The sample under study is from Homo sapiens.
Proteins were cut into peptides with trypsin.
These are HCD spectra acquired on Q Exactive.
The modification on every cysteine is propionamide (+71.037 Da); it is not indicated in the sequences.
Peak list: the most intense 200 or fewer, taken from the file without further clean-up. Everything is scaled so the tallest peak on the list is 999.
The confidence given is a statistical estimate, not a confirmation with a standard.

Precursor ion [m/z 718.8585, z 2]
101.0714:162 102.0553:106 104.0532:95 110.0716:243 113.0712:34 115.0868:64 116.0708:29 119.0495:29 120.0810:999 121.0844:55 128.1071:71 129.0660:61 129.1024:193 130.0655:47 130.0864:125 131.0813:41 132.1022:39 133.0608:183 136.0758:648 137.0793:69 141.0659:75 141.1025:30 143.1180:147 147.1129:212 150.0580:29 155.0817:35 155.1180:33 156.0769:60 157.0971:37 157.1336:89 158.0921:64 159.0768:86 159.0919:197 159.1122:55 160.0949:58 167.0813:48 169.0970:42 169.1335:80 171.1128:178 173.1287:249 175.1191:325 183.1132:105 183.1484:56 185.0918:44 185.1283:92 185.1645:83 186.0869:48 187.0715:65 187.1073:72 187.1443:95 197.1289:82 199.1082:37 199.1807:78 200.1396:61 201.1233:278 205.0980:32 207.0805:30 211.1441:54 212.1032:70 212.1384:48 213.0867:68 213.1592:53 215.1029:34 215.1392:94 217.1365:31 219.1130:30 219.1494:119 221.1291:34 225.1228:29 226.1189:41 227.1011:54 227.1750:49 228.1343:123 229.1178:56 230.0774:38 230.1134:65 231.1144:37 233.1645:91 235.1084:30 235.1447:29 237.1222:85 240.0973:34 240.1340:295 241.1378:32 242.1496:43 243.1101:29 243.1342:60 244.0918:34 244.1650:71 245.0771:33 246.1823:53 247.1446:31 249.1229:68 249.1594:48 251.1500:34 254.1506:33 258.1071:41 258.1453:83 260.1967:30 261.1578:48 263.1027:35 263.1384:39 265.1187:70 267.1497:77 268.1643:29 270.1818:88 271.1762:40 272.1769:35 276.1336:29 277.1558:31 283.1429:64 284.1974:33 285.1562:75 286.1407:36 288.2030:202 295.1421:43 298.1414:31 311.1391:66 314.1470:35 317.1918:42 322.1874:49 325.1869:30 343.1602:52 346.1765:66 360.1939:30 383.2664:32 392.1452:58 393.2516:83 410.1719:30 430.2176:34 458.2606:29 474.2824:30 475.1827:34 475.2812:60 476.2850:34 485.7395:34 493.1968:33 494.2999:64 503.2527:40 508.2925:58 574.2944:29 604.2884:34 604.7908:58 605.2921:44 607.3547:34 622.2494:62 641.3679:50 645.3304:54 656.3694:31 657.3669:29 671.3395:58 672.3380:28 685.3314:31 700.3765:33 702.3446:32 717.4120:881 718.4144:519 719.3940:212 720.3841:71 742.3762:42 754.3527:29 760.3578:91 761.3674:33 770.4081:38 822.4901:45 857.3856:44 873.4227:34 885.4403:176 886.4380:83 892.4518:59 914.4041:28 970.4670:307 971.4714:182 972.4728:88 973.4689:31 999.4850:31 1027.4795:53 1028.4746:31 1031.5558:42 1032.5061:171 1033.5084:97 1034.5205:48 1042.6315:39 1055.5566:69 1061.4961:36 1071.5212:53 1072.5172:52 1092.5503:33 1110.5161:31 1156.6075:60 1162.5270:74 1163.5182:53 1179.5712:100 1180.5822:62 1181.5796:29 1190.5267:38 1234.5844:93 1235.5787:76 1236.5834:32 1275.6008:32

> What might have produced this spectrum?
GTVFFDEFTFVK (99%)

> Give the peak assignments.
102.06: E immonium; 120.08: F immonium; 121.08: F immonium isotope; 129.10: y1-H2O; 130.09: y1-NH3; 131.08: a2; 141.07: b2-H2O; 147.11: y1; 159.08: b2; 240.13: b3-H2O; 241.14: b3-H2O isotope; 246.18: y2; 258.15: b3; 392.15: int. FDE; 393.25: y3; 410.17: int. FFD; 476.29: y4-H2O; 493.20: int. DEFT; 494.30: y4; 641.37: y5; 770.41: y6; 885.44: y7; 886.44: y7 isotope; 1032.51: y8; 1033.51: y8 isotope; 1034.52: y8 2nd isotope; 1179.57: y9; 1180.58: y9 isotope; 1181.58: y9 2nd isotope

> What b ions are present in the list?
b2 and b3.

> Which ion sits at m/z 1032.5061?
Ion y8 is the peak at m/z 1032.5061: the last 8 residues (FDEFTFVK), charge 1+.